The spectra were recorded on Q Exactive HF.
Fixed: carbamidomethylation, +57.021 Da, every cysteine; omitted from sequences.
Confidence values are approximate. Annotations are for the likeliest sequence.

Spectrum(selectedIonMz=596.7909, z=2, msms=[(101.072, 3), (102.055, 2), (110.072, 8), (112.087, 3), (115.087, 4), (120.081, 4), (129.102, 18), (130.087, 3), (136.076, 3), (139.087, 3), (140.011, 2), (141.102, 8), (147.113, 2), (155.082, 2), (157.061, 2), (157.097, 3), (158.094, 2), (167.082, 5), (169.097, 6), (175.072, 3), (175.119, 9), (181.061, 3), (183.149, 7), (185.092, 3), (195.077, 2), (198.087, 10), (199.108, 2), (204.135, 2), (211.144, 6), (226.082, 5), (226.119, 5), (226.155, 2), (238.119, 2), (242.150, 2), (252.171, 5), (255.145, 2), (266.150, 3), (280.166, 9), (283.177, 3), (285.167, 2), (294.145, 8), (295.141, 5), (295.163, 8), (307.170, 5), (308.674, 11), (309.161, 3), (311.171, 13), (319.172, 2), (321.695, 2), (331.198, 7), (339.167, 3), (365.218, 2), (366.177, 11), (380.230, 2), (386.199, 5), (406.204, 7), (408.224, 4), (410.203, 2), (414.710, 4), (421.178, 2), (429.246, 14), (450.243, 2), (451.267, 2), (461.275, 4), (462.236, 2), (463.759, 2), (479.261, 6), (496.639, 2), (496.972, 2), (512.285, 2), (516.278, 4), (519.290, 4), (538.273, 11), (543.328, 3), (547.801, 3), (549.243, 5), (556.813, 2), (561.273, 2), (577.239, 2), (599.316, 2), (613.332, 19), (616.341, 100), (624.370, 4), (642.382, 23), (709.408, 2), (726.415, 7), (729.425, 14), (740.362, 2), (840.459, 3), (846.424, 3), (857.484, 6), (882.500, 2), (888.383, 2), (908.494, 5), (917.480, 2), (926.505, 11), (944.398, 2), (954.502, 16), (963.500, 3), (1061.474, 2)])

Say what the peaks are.
y1 +R 175.119
y3 +GS 319.172
y4 +S 406.204
y5 +L 519.290
y6 +P 616.341
y6(2+) 308.674
y7 +L 729.425
y7(2+) 365.218
y8 +Q 857.484
y8(2+) 429.246
y10(2+) +PS[Phospho] 561.273
b2 +AP 169.097
b5 +S[Phospho]QL 577.239
y1-17 158.094
y6-17 599.316
y8-17 840.459
y9-98 926.505
y9-98(2+) 463.759
y10-98(2+) 512.285
b3-98 238.119
b4-98 366.177
b5-98 479.261
a2 141.102
a5 549.243
prec-98(2+) 547.801
int LP-28 183.149
int LP 211.144
int QL 242.150
imm. Q 101.072
imm. R-17 112.087

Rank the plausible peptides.
#1 APS[Phospho]QLPLSGSR | almost certain, 99%

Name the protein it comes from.
Kinesin-like protein KIFC1 (KIFC1, Q9BW19), residues 24 to 34.

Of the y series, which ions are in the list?
y1, y3, y4, y5, y6, y7, y8 and y10.